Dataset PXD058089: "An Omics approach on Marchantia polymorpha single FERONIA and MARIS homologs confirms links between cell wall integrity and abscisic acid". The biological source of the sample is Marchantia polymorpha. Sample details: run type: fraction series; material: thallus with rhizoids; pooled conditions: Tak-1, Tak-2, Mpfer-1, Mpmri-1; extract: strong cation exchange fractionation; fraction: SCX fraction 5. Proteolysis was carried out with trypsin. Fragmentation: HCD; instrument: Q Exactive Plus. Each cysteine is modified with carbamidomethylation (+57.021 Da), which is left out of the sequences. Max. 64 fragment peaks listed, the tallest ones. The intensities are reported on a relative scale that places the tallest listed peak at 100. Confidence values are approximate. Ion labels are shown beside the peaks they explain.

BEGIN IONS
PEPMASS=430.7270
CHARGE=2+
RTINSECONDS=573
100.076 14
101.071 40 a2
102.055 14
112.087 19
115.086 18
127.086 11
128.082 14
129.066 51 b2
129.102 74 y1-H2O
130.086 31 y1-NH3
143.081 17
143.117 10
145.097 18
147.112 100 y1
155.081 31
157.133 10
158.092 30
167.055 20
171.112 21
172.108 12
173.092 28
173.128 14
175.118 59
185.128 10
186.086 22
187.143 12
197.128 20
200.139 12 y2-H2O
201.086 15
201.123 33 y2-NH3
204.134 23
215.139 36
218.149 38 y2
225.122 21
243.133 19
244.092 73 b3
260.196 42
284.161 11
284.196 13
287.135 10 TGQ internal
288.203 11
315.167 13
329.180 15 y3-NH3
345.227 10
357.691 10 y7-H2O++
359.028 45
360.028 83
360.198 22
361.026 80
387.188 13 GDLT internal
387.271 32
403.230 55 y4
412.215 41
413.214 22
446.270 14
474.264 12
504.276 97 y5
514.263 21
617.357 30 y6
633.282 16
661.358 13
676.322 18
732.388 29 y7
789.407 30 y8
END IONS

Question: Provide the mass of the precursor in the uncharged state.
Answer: The value is 859.439 Da, the product of (m/z − 1.00728) and 2.

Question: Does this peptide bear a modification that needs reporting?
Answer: No, none to report.

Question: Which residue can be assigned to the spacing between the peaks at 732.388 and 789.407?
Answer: Taking the difference yields 57.019, in agreement with glycine (G), residue mass 57.021.

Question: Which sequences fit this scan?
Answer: {"AGDLTGQAK": "secure"}